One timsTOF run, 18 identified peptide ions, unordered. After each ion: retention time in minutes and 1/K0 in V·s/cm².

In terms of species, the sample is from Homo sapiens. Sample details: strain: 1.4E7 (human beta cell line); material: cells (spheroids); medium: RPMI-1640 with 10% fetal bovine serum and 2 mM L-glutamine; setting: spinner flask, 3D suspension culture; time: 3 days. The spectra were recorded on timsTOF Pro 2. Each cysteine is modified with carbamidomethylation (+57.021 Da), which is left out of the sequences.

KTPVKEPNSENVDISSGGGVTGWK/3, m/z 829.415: 17.8 min, 1/K0 0.966
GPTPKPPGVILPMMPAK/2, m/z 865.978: 30.9 min, 1/K0 1.119
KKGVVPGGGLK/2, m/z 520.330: 5.9 min, 1/K0 0.837
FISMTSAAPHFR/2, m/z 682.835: 23.9 min, 1/K0 1.030
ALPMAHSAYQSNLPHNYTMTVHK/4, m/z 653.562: 19.5 min, 1/K0 0.879
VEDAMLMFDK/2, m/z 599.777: 31.2 min, 1/K0 0.887
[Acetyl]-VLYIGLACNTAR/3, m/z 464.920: 27.5 min, 1/K0 0.787
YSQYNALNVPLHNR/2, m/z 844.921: 20.7 min, 1/K0 1.084
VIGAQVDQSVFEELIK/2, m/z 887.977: 40.0 min, 1/K0 1.118
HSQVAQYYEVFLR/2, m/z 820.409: 31.7 min, 1/K0 1.083
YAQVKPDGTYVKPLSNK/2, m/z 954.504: 13.8 min, 1/K0 1.140
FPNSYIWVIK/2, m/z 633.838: 36.7 min, 1/K0 0.898
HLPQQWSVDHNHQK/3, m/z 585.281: 8.7 min, 1/K0 0.859
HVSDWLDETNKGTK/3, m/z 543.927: 14.9 min, 1/K0 0.843
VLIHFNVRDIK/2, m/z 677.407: 23.1 min, 1/K0 1.029
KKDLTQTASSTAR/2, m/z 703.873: 5.1 min, 1/K0 0.948
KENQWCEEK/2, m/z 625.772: 6.5 min, 1/K0 0.916
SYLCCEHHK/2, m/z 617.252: 5.4 min, 1/K0 0.896